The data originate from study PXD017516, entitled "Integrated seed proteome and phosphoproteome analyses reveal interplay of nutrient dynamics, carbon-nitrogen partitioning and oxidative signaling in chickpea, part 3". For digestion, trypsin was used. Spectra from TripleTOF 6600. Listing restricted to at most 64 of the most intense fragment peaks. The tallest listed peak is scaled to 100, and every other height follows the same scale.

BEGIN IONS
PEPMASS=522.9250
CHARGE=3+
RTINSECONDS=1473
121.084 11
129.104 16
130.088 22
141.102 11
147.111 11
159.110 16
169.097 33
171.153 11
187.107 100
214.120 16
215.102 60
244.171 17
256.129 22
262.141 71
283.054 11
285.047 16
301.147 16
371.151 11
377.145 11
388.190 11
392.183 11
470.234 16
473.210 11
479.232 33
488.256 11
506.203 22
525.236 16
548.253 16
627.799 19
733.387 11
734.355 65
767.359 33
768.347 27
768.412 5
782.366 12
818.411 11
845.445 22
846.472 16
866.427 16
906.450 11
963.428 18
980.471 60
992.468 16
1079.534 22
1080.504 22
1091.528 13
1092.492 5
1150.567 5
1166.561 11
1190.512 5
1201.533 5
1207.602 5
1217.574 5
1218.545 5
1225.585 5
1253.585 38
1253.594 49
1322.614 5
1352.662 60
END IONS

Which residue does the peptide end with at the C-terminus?
Lysine (K).

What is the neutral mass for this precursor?
That works out to 1565.753 Da: (m/z − 1.00728) × 3.

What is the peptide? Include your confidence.
VDVSSVNVDKFDDK 99%

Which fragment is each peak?
- y_1-NH3+, 130.088
- y_1+, 147.111
- a_2+, 187.107
- VN internal, 214.120
- b_2+, 215.102
- y_2+, 262.141
- SVN internal, 301.147
- y_13++, 734.355
- y_6+, 767.359
- y_7+, 866.427
- y_8-NH3+, 963.428
- y_8+, 980.471
- y_9+, 1079.534
- y_10+, 1166.561
- y_11+, 1253.594
- y_12+, 1352.662

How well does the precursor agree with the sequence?
We calculate m/z 522.9264, so the error is -2.6 ppm.